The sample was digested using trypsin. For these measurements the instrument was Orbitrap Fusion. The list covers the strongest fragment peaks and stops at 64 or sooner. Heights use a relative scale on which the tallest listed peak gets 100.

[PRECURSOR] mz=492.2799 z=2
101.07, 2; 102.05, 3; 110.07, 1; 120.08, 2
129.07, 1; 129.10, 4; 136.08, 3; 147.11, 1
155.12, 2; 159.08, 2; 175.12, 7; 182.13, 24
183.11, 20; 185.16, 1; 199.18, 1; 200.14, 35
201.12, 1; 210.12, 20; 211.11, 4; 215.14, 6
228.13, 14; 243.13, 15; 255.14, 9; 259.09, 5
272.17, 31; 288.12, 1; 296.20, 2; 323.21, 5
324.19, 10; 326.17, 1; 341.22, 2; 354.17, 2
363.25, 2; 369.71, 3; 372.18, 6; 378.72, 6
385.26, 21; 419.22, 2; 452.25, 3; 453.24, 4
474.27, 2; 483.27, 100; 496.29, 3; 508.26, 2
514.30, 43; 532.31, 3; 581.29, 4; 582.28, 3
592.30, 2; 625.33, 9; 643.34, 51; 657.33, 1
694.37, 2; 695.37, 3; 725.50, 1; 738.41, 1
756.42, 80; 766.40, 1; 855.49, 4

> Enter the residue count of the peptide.
Number of residues: 8.

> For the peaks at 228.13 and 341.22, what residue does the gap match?
The two peaks differ by 113.09; this matches leucine or isoleucine (L/I), residue mass 113.08.

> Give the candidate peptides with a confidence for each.
QVLEEIPR (high)

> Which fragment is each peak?
  101.07 a1
  102.05 imm(E)
  175.12 y1
  200.14 a2
  210.12 b2-H2O
  211.11 b2-NH3
  215.14 internal LE-CO
  228.13 b2
  243.13 internal LE
  255.14 y2-NH3
  259.09 internal EE
  272.17 y2
  323.21 b3-H2O
  324.19 b3-NH3
  341.22 b3
  354.17 internal LEE-H2O
  369.71 y6-H2O^2
  372.18 internal LEE
  378.72 y6^2
  385.26 y3
  452.25 b4-H2O
  453.24 b4-NH3
  483.27 precursor-H2O^2
  496.29 y4-H2O
  514.30 y4
  581.29 b5-H2O
  625.33 y5-H2O
  643.34 y5
  694.37 b6-H2O
  738.41 y6-H2O
  756.42 y6
  855.49 y7

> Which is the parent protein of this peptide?
Conserved carboxylase domain protein (CLOSTASPAR_05435, C0D837, [Clostridium] asparagiforme), residues 327 to 334; it is shared, with other genes numbering 1.

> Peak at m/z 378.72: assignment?
m/z 378.72 = y6^2; the last 6 residues (LEEIPR), charge 2+.

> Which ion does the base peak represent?
The ion observed at m/z 483.27 is precursor-H2O^2. It represents the whole peptide after loss of water.

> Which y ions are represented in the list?
y1, y2, y3, y4, y5, y6 and y7.